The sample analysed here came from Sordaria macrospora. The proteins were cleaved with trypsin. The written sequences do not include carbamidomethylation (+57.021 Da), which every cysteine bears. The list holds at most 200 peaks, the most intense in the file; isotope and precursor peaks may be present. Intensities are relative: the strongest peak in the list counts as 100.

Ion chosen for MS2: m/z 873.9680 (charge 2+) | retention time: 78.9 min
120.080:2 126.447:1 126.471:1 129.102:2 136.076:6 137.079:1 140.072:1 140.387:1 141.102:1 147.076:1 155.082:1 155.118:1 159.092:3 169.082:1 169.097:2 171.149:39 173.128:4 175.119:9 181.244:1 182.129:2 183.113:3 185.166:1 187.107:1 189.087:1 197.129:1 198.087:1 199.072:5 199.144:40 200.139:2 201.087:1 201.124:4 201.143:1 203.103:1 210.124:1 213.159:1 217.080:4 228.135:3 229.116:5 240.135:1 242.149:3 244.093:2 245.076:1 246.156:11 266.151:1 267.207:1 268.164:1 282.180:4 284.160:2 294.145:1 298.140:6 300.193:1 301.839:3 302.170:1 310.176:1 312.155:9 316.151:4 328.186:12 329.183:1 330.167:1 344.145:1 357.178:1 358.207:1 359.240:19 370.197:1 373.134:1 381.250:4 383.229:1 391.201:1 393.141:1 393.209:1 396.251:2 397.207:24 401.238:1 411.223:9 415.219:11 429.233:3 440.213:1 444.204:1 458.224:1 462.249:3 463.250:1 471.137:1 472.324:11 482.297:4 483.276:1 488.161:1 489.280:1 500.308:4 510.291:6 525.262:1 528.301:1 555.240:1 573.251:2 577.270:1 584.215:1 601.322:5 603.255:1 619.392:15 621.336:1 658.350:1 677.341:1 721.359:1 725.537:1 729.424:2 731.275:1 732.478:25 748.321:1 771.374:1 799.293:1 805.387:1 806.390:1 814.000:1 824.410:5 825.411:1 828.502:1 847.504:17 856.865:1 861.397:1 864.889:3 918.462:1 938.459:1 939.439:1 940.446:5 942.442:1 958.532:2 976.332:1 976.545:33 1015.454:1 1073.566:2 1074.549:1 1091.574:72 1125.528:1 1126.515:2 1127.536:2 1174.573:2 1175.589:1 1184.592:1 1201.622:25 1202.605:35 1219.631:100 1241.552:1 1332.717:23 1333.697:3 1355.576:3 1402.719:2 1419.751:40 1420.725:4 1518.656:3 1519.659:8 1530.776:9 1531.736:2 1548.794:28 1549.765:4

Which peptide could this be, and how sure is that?
1. VVESIQDEDLFILAR	high

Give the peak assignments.
Imm-F	120.080
a_2	171.149
SI-CO internal	173.128
y_1	175.119
SI-H2O internal	183.113
ES-CO internal	189.087
ES-H2O internal	199.072
b_2	199.144
SI internal	201.124
ES internal	217.080
VE internal	229.116
IQ internal	242.149
QD internal	244.093
DE internal	245.076
y_2	246.156
VES-H2O internal	298.140
a_3	300.193
b_3-H2O	310.176
ESI-H2O internal	312.155
VES internal	316.151
b_3	328.186
SIQ internal	329.183
ESI internal	330.167
IQD internal	357.178
y_3	359.240
QDE internal	373.134
b_4-H2O	397.207
b_4	415.219
VESI internal	429.233
ESIQ internal	458.224
y_4	472.324
QDED internal	488.161
a_5	500.308
b_5-H2O	510.291
b_5	528.301
y_5	619.392
y_11-NH3++	658.350
y_6	732.478
y_7	847.504
y_8-H2O	958.532
y_8	976.545
b_9	1015.454
y_9-H2O	1073.566
y_9-NH3	1074.549
y_9	1091.574
y_10-H2O	1201.622
y_10-NH3	1202.605
y_10	1219.631
y_11	1332.717
y_12-NH3	1402.719
y_12	1419.751
y_13-H2O	1530.776
y_13	1548.794